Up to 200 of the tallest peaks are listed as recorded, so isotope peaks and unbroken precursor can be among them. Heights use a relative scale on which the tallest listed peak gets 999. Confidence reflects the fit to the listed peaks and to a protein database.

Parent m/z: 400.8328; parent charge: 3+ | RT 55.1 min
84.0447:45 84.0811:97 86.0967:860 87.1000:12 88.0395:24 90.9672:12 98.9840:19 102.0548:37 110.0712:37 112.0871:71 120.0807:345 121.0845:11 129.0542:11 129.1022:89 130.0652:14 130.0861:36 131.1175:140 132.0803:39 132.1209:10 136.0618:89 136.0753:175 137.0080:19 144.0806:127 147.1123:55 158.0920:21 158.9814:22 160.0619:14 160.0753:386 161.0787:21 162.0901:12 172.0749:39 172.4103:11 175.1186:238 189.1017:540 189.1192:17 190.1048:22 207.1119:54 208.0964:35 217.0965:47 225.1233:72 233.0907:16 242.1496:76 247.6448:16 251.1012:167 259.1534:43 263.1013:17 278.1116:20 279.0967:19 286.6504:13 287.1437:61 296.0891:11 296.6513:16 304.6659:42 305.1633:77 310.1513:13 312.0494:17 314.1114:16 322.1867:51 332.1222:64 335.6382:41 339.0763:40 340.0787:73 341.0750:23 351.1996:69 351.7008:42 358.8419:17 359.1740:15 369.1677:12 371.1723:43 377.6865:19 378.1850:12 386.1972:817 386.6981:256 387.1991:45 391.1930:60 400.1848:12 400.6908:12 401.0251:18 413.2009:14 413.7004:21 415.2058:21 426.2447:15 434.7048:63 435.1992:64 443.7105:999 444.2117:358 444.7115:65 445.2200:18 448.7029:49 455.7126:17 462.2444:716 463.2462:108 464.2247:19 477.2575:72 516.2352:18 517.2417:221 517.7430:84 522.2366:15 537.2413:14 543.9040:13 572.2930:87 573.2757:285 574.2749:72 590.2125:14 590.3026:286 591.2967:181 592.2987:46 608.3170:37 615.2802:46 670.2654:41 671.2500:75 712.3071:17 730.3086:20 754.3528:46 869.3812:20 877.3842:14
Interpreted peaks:
y6²⁺	443.7105
y5²⁺	386.1972
y6²⁺+i	444.2117
imm(F)	120.0807
y5²⁺+i	386.6981
y1	175.1186
y7²⁺	517.2417
y4-NH3	591.2967
imm(Y)	136.0753
y7²⁺+i	517.7430
y3-NH3	477.2575
imm(R-NH3)	112.0871
y6²⁺+2i	444.7115
y6-NH3²⁺	435.1992
b3-H3PO4	332.1222
y6-H2O²⁺	434.7048
b2-H3PO4	217.0965
y4-NH3+i	592.2987
y5²⁺+2i	387.1991
y4²⁺	304.6659
imm(D)	88.0395
y1-NH3	158.0920
y6-NH3	869.3812
y5-NH3²⁺	377.6865
y3²⁺	247.6448
y5-NH3²⁺+i	378.1850
imm(F)+i	121.0845
Putative peptide: S[+79.9663]FDYNYRR, probability 99%
Elemental formula: C50H70N15O18P
Error: +0.4 ppm

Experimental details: The study's record names Macaca mulatta and Rattus norvegicus. Sample conditions: material: dorsolateral prefrontal cortex; time: 7 years of age; age group: young; extract: heat-stable fraction, TiO2 phosphopeptide enrichment. Peptides were generated by digestion with trypsin. These spectra were measured on Q Exactive.